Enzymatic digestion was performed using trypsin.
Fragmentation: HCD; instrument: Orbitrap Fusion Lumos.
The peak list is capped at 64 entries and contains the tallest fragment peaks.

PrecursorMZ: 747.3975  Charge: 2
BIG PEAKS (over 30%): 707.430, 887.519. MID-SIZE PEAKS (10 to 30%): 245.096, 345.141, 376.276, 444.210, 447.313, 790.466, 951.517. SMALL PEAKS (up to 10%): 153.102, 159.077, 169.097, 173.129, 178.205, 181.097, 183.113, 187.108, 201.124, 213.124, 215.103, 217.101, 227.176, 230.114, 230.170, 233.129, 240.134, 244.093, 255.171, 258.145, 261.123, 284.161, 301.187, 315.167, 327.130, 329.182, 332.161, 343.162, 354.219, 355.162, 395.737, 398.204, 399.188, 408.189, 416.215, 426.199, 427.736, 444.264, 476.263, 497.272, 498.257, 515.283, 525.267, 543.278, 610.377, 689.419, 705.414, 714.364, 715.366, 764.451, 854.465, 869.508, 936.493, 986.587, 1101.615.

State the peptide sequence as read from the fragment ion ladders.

The precursor ion at m/z 747.3975 carries charge 2+, so its neutral mass is 1492.780 Da.

y ladder, starting at 19.018 for water plus a proton, read from the C-terminus:
y1 376.276: +357.258 = K(+229.16)
y2 447.313: +71.037 = A
y3 610.377: +163.064 = Y
y4 707.430: +97.053 = P
y5 854.465: +147.035 = M(+15.99)
y6 951.517: +97.052 = P
Interval from the last y ion to the full peptide (MH+): 542.27 = a gap that this step does not resolve

b series, N-terminal residue first, counted from a proton (1.007):
b2 201.124: +200.117 = a mass that would fit L/I + S, or T + V
b3 258.145: +57.021 = G
b4 329.182: +71.037 = A
b5 444.210: +115.028 = D
b6 543.278: +99.068 = V

Putting the steps together: [200.117]GADVPM[Oxidation]PYAK[TMT6plex]. This is not a full sequence.

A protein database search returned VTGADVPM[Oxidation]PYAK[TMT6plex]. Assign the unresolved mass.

200.117 = VT (calculated 200.116)
Whole peptide: calculated 1492.780 Da, measured 1492.780.

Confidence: 99%
Fragment ions: int. TG = 159.08, a2 = 173.13, b2-H2O = 183.11, int. DV-CO = 187.11, b2 = 201.12, int. DV = 215.10, int. PM[Oxidation]-CO = 217.10, int. TGA = 230.11, tag ion = 230.17, int. PY-CO = 233.13, b3-H2O = 240.13, int. GAD = 244.09, int. PM[Oxidation] = 245.10, b3 = 258.15, int. PY = 261.12, a4 = 301.19, b4 = 329.18, int. PYA = 332.16, int. GADV = 343.16, int. TGAD = 345.14, y1 = 376.28, a5 = 416.22, b5-H2O = 426.20, b5 = 444.21, y6-CH4SO 2+ = 444.26, y2 = 447.31, y6 2+ = 476.26, a6 = 515.28, b6-H2O = 525.27, b6 = 543.28, y3 = 610.38, y4-H2O = 689.42, y4 = 707.43, y5-CH4SO = 790.47, y5 = 854.47, y6-CH4SO = 887.52, y6 = 951.52, y7-CH4SO = 986.59, y8-CH4SO = 1101.62